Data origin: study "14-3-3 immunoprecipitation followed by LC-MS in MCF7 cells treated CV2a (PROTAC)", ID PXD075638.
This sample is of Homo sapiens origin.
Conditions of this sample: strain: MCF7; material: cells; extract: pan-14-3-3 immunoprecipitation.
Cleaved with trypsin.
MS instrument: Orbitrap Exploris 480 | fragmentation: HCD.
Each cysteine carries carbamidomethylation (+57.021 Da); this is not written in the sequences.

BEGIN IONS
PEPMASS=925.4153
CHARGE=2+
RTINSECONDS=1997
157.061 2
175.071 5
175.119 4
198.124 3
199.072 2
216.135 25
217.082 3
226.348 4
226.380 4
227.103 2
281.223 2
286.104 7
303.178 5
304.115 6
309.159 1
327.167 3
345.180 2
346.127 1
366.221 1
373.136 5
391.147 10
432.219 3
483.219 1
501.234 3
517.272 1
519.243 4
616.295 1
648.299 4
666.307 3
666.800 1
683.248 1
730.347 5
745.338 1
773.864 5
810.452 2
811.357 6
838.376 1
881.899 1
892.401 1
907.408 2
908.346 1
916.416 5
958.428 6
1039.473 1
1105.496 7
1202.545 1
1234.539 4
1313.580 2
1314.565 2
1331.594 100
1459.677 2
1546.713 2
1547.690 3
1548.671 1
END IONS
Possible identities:
- SSESKPEFFYSEEQR	firm, 99%
Modified residues: none | Formula: C81H116N20O30 | Calculated mass: 1848.8166 Da | Error: -0.3 ppm | Source protein: Protein FAM83G (FAM83G, A6ND36) | Organism: Homo sapiens | Observed mass: 1848.816 Da
Explained peaks:
157.061 → b2-H2O
175.071 → b2
175.119 → y1
198.124 → SK-H2O internal
199.072 → SE-H2O internal
216.135 → SK internal
217.082 → SE internal
227.103 → PE internal
286.104 → b3-H2O
303.178 → y2
304.115 → b3
327.167 → ESK-H2O internal
345.180 → ESK internal
346.127 → SEE internal
373.136 → b4-H2O
391.147 → b4
432.219 → y3
501.234 → b5-H2O
519.243 → b5
616.295 → b6
648.299 → y5
730.347 → y11++
745.338 → b7
773.864 → y12++
811.357 → y6
881.899 → y14++
892.401 → b8
916.416 → precursor-H2O++
958.428 → y7
1039.473 → b9
1105.496 → y8
1202.545 → b10
1234.539 → y9
1313.580 → y10-H2O
1314.565 → y10-NH3
1331.594 → y10
1459.677 → y11
1546.713 → y12